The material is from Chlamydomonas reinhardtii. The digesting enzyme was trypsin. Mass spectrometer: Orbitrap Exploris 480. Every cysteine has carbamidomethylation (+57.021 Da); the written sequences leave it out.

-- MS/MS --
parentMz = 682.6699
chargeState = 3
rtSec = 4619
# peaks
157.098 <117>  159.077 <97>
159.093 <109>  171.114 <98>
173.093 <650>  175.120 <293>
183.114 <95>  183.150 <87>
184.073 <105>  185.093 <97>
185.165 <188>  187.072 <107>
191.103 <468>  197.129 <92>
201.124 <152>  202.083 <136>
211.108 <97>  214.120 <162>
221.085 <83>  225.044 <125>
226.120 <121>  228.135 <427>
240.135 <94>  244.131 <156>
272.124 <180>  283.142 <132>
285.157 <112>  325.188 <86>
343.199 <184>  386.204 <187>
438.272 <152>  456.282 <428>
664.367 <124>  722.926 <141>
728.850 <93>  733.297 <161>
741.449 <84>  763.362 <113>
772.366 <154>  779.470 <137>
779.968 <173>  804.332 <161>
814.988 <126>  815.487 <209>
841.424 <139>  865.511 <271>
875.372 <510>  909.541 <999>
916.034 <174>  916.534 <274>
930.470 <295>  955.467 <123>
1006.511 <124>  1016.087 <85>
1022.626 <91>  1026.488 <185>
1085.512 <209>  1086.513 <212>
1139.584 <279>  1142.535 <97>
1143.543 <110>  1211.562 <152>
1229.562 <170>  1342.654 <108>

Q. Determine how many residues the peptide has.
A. 21 amino acid residues.

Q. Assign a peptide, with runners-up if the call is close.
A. AAEYMTHAPLGSLNSVGGVAT, probability 99%

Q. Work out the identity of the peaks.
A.
ion	m/z
y2-H2O	173.093
y2	191.103
VGG internal	214.120
GVA internal	228.135
a3	244.131
b3	272.124
GGVA internal	285.157
y5-H2O	386.204
b14^2+	728.850
b15-H2O^2+	763.362
b15^2+	772.366
b7	804.332
b8	875.372
b20-NH3^2+	955.467
b10	1085.512
b10 isotope	1086.513
b11	1142.535
b11 isotope	1143.543
b12-H2O	1211.562
b12	1229.562
b13	1342.654

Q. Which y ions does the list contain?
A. y2.

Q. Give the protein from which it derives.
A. Photosystem II CP43 reaction center protein (psbC, P10898), residues 380 to 400.